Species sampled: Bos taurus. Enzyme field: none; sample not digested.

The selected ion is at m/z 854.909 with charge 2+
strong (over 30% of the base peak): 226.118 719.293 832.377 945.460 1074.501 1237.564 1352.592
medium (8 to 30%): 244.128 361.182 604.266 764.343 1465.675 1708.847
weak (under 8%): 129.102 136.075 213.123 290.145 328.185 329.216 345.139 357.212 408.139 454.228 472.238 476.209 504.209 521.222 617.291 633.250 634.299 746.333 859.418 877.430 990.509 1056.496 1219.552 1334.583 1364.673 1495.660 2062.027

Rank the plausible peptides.
GSVIDYELIDQDARD (high)

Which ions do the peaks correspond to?
136.075 [Y immonium], 226.118 [b3-H2O+], 244.128 [b3+], 290.145 [y2+], 328.185 [internal VID], 329.216 [a4+], 357.212 [b4+], 361.182 [y3+], 408.139 [internal DYE], 454.228 [b5-H2O+], 472.238 [b5+], 476.209 [y4+], 521.222 [internal IDYE], 604.266 [y5+], 617.291 [b6-H2O+], 719.293 [y6+], 746.333 [b7-H2O+], 764.343 [b7+], 832.377 [y7+], 859.418 [b8-H2O+], 877.430 [b8+], 945.460 [y8+], 990.509 [b9+], 1056.496 [y9-H2O+], 1074.501 [y9+], 1219.552 [y10-H2O+], 1237.564 [y10+], 1334.583 [y11-H2O+], 1352.592 [y11+], 1465.675 [y12+]

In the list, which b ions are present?
b3, b4, b5, b7, b8 and b9.